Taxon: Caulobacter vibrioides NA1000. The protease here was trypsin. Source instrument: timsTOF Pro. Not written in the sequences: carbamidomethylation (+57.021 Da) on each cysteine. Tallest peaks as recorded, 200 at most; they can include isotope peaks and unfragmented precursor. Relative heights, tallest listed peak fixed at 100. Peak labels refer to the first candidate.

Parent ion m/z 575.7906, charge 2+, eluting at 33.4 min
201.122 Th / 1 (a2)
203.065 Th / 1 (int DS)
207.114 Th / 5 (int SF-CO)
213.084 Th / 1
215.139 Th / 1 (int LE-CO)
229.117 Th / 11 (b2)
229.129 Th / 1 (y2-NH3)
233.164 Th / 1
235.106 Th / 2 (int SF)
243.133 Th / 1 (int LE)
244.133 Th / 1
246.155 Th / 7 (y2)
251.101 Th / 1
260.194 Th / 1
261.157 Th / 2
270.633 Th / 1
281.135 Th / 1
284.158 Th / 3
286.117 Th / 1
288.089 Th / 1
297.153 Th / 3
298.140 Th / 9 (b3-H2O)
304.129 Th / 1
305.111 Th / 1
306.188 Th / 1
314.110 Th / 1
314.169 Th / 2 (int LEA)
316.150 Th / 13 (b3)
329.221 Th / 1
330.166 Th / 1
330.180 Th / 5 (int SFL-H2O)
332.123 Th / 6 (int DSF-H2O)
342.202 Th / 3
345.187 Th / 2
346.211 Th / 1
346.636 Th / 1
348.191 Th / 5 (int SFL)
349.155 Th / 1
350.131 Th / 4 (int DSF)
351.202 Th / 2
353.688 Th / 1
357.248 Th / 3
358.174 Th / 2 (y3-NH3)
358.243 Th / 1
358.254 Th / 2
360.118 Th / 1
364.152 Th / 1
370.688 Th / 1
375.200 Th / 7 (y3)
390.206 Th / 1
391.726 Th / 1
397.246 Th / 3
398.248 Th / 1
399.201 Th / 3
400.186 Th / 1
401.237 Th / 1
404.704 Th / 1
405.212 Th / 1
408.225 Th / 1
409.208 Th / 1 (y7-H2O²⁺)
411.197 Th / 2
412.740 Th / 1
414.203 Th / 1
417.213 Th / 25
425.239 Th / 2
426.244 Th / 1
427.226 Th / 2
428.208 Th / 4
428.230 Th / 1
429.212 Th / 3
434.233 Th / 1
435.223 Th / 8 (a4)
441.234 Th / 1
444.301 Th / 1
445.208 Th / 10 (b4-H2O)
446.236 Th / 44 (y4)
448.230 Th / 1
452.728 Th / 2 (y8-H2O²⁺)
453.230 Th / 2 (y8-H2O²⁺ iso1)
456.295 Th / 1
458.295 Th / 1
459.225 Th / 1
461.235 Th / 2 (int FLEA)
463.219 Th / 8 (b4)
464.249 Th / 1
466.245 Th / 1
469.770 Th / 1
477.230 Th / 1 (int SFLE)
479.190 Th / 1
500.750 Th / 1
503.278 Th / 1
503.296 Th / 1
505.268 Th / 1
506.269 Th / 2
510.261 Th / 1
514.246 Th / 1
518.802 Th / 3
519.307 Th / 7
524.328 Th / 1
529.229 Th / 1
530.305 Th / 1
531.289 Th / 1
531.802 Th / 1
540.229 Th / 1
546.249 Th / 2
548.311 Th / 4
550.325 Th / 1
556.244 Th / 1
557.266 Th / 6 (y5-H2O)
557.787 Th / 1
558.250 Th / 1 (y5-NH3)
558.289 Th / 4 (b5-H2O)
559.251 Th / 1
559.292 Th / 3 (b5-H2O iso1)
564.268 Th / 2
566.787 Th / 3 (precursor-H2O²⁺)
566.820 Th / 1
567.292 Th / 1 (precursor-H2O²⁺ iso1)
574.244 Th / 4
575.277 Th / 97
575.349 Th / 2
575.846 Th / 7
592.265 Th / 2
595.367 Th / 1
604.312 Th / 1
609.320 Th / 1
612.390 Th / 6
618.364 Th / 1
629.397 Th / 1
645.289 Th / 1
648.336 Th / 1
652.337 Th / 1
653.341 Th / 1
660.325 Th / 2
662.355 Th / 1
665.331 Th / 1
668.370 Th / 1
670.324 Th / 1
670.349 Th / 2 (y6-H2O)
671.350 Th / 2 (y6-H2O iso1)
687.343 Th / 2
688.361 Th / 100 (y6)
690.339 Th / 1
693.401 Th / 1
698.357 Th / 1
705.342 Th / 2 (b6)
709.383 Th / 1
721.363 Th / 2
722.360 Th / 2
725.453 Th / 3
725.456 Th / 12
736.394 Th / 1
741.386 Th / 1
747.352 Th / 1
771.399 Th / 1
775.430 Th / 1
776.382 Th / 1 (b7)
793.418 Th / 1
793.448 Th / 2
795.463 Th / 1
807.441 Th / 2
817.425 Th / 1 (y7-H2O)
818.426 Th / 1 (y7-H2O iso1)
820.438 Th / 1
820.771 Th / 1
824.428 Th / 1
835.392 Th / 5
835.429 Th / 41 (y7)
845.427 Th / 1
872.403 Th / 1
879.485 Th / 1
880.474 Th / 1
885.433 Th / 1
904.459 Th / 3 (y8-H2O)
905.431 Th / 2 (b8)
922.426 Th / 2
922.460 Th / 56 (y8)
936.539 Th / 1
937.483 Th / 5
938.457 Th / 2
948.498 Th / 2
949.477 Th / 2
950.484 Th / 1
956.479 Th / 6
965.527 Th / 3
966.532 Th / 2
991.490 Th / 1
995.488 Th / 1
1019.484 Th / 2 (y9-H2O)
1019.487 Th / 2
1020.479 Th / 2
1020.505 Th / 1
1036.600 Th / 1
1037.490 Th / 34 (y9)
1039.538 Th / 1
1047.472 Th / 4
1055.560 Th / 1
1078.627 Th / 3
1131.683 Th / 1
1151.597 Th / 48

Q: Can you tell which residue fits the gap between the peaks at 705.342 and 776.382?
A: A gap of 71.040 fits alanine (A), residue mass 71.037.

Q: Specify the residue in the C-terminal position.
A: Arginine, written R.

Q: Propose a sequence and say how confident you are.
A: LDSFLEAEAR
Reliability: confident, 99%

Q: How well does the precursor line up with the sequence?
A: The m/z should be 575.7906 in theory, so the error is 0.0 ppm.

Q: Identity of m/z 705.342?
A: The peak at m/z 705.342 is b6: the first 6 residues (LDSFLE), charge 1+.

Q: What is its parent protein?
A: Methylcrotonyl-CoA carboxylase biotin-containing subunit (CCNA_02250, A0A0H3C9X8), residues 470 to 479.

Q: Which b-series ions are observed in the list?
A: b2, b3, b4, b6, b7 and b8.